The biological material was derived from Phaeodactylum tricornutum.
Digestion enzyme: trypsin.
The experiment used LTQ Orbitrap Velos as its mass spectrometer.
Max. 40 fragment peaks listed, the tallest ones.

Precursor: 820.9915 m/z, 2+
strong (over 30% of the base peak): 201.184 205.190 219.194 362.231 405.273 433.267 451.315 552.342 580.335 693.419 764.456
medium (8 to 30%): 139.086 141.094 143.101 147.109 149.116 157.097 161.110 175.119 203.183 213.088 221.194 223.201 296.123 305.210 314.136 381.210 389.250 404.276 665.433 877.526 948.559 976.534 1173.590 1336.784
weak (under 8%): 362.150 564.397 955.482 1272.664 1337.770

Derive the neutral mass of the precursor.
Neutral mass: 1639.968 Da; formula: (m/z − 1.00728) × 2.

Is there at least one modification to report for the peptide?
Yes, the peptide has an iTRAQ 8-plex tag on the N-terminus and an iTRAQ 8-plex tag on K10.

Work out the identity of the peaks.
451.315 y1; 564.397 y2; 877.526 y5; 948.559 y6; 362.231 b1; 433.267 b2; 580.335 b3; 693.419 b4; 764.456 b5; 976.534 b7; 405.273 a2; 552.342 a3; 305.210 whole tag

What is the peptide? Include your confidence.
1) [iTRAQ8plex]-GAFLAPDTLK[iTRAQ8plex]: 99%